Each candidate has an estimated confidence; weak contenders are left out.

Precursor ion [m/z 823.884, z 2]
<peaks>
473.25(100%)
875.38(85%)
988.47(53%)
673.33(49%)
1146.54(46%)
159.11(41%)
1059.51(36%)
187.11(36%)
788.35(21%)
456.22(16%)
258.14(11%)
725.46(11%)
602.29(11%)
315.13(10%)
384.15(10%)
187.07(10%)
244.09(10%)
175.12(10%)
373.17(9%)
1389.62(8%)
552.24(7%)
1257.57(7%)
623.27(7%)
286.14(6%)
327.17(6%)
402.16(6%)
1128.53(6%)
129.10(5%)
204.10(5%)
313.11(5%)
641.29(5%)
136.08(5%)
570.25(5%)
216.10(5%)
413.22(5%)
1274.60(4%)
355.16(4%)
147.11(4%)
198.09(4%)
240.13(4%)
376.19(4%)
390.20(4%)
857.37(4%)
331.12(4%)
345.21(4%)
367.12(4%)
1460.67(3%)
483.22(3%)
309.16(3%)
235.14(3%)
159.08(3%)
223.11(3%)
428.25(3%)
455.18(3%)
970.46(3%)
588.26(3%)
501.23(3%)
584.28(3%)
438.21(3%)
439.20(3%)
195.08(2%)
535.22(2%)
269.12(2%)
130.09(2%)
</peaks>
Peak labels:
175.12 → y1 +R
376.19 → y4 +GGS
473.25 → y5 +P
602.29 → y6 +E
673.33 → y7 +A
788.35 → y8 +D
875.38 → y9 +S
988.47 → y10 +I
1059.51 → y11 +A
1146.54 → y12 +S
1274.60 → y13 +Q
1389.62 → y14 +D
1460.67 → y15 +A
187.11 → b2 +SV
258.14 → b3 +A
373.17 → b4 +D
501.23 → b5 +Q
588.26 → b6 +S
456.22 → y5-NH3
584.28 → y6-H2O
857.37 → y9-H2O
970.46 → y10-H2O
1128.53 → y12-H2O
1257.57 → y13-NH3
240.13 → b3-H2O
355.16 → b4-H2O
483.22 → b5-H2O
570.25 → b6-H2O
641.29 → b7-H2O
159.11 → a2
159.08 → int SA
187.07 → int AD
198.09 → int QS-H2O
216.10 → int QS
244.09 → int DQ
313.11 → int DQS-H2O
315.13 → int ADQ
331.12 → int DQS
402.16 → int ADQS
Possible peptides:
1. SVADQSAISDAEPGGSR 0.99
PTMs: none; Share of listed intensity explained: 85%; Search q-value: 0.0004; Measured neutral mass: 1645.753 Da

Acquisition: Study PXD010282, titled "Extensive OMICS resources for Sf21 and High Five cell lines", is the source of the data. Species listed for the study: Spodoptera frugiperda and Trichoplusia ni. Digestion protease: trypsin. These are deconvoluted peaks, so an ion of higher charge, the precursor included, can appear at its 1+ m/z.